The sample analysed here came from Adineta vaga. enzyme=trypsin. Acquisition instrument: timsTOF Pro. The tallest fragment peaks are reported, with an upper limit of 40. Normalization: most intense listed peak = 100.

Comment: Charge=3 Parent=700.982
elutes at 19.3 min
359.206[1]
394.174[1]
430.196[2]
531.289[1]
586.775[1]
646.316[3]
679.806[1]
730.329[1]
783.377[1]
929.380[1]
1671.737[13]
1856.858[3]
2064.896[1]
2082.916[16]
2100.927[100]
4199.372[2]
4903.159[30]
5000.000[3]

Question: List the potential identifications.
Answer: EDGKPDTGEFNQHDTAPSR, 99%

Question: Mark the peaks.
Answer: 359.206 (y3 +PSR) | 531.289 (y5 +TA) | 646.316 (y6 +D) | 783.377 (y7 +H) | 586.775 (y10(2+) +FNQ) | 679.806 (y12(2+) +GE) | 730.329 (y13(2+) +T) | 1671.737 (y15 +PD) | 1856.858 (y17 +GK) | 430.196 (b4) | 929.380 (b9) | 2100.927 (p)

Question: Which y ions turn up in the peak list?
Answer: y3, y5, y6, y7, y10, y12, y13, y15 and y17.

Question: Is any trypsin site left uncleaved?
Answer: Missed sites: 0.